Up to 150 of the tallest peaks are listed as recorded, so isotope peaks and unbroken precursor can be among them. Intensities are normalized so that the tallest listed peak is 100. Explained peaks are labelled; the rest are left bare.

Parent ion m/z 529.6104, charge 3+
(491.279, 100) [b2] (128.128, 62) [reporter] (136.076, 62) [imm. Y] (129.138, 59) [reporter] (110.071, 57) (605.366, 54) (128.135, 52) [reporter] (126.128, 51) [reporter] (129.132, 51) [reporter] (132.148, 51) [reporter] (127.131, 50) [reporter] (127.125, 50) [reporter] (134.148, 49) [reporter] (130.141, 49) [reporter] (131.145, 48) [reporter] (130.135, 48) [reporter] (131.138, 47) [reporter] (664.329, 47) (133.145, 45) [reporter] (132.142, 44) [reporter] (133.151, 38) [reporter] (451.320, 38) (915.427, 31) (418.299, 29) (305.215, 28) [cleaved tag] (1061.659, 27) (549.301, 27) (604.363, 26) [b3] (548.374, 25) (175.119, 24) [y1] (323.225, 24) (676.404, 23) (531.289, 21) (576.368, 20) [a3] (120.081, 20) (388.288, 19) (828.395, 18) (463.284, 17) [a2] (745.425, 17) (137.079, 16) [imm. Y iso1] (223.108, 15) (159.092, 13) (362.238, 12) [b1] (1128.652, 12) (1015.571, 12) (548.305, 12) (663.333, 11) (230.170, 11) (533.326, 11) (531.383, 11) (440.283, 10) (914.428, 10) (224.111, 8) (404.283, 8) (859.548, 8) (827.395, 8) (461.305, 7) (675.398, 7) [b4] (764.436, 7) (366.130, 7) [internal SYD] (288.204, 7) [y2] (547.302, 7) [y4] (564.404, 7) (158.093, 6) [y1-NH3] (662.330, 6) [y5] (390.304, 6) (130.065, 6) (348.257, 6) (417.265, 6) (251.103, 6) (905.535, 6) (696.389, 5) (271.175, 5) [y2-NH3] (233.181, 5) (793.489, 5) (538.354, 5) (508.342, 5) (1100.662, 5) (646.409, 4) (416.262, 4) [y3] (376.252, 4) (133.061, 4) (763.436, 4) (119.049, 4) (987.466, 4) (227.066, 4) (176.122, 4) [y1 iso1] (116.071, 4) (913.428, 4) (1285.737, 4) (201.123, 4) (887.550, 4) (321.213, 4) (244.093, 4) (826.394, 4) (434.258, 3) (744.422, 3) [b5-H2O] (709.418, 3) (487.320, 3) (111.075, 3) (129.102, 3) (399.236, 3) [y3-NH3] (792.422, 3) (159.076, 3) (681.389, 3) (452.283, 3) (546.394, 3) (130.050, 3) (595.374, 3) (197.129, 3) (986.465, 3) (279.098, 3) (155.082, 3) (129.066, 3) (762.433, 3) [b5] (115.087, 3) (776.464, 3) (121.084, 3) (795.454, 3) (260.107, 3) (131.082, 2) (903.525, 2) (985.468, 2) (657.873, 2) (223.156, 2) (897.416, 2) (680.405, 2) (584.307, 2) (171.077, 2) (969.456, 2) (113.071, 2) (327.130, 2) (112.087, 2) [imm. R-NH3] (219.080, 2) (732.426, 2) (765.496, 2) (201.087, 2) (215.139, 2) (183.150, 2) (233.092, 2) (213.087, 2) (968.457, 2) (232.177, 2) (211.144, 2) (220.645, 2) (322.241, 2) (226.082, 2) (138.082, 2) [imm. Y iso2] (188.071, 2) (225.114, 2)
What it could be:
1. (+304.21)-GELASYDMQLR - 0.99
Modifications: a TMTpro tag on the N-terminus
Formula: C62[13C]7H112N16[15N]2O22S
Intensity explained: 56%
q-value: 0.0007
Protein: Isocitrate dehydrogenase [NAD] subunit beta, mitochondrial (Idh3B, Q68FX0)
Protein's organism: Rattus norvegicus
Residues whose order the peaks leave open: none

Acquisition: The analysed material came from Rattus norvegicus. The sample: material: hippocampus; time: young adult (8 weeks old at start); tmt mix: ethanol gavage and water gavage rats; fraction: 19. Digested with trypsin. Acquired on Q Exactive HF.